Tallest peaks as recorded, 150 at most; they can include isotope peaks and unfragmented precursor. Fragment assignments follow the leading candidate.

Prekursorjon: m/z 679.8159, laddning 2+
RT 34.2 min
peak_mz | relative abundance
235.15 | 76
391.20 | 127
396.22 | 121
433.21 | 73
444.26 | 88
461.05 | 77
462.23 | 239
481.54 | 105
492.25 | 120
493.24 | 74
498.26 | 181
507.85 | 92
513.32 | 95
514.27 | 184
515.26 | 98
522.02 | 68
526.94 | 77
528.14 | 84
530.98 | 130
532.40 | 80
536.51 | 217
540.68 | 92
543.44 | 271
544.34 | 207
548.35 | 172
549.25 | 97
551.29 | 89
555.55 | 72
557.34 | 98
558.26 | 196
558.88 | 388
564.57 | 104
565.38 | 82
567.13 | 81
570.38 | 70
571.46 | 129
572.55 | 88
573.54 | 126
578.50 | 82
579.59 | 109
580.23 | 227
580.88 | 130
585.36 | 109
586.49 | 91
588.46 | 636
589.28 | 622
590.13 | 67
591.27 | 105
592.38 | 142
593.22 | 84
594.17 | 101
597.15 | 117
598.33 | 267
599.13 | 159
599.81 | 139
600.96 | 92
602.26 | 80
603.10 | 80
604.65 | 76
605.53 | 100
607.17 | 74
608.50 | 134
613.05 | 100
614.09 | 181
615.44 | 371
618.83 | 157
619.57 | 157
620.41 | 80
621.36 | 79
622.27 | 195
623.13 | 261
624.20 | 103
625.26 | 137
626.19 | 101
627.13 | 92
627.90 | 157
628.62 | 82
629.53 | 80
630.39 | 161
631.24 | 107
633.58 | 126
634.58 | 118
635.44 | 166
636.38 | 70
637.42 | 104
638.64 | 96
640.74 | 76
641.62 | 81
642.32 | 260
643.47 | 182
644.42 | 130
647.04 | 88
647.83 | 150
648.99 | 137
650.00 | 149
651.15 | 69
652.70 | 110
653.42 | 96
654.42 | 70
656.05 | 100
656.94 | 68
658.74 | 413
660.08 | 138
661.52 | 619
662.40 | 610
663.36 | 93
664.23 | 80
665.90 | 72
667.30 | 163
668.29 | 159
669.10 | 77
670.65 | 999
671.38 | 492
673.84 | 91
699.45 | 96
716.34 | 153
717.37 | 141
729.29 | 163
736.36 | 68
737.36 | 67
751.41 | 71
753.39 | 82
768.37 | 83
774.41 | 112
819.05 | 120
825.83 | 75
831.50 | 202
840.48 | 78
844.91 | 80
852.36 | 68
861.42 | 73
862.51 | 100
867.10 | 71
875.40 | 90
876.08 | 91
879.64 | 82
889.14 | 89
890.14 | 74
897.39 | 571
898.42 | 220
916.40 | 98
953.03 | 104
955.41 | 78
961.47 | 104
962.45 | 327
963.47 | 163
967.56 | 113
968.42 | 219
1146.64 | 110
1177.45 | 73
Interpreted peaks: y4 at 498.26, y5 at 585.36, y6 at 642.32, y7 at 729.29, y9 at 897.39, y10 at 968.42, b3 at 391.20, b4 at 462.23, b6 at 630.39, b8 at 774.41, b9 at 861.42, b10 at 962.45, y6-NH3 at 625.26, b4-H2O at 444.26, a2 at 235.15, precursor-H2O²⁺ at 670.65, y9+i at 898.42, b10+i at 963.47
Matches:
#1 YVQAPASGSTSQY | almost certain
Mods: none
Molecular formula: C59H87N15O22
Precursor error: +1.6 ppm
Bond coverage: 7 of 12
Taxon: Homo sapiens
Neutral mass: 1357.617 Da
Stretches of unproven order: Y1-Q3, P5-A6, S11-Y13

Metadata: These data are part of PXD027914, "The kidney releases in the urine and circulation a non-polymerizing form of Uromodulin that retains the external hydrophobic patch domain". Sample: Homo sapiens. Sample conditions: method: Orbitrap Fusion Lumos, chymotrypsin digest, CID. Peptides were produced with chymotrypsin as the protease. Fragmentation method: CID. MS2 resolution: low (0.5 m/z tolerance).